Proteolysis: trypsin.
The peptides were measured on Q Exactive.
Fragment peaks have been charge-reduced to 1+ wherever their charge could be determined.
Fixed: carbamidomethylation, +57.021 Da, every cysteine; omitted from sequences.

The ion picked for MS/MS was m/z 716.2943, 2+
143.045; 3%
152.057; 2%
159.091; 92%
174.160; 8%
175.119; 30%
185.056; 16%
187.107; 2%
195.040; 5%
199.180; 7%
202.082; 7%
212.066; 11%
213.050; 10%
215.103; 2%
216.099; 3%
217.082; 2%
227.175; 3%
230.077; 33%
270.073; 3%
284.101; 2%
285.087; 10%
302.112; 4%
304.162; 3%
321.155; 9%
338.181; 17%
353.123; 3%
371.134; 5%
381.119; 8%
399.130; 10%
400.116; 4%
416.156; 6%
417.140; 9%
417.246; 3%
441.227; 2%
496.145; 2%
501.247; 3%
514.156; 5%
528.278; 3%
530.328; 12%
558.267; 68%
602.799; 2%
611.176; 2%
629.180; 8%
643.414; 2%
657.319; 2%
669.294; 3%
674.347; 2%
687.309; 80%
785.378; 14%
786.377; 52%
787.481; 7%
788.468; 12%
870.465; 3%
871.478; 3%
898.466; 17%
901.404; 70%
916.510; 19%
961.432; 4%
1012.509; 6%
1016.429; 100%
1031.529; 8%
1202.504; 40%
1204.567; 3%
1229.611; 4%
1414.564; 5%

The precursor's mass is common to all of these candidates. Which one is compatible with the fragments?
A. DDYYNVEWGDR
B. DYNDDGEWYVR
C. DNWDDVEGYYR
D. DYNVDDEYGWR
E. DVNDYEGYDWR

Selected: C, DNWDDVEGYYR.

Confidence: 0.99
Assigned peaks:
m/z 159.091: Imm-W
m/z 175.119: y1
m/z 187.107: int. DV-CO
m/z 202.082: a2
m/z 212.066: b2-H2O
m/z 213.050: b2-NH3
m/z 215.103: int. DV
m/z 230.077: b2
m/z 302.112: int. WD
m/z 321.155: y2-NH3
m/z 338.181: y2
m/z 399.130: b3-NH3
m/z 416.156: b3
m/z 417.140: int. WDD
m/z 501.247: y3
m/z 514.156: b4-NH3
m/z 558.267: y4
m/z 629.180: b5-NH3
m/z 669.294: y5-H2O
m/z 687.309: y5
m/z 786.377: y6
m/z 901.404: y7
m/z 1016.429: y8
m/z 1202.504: y9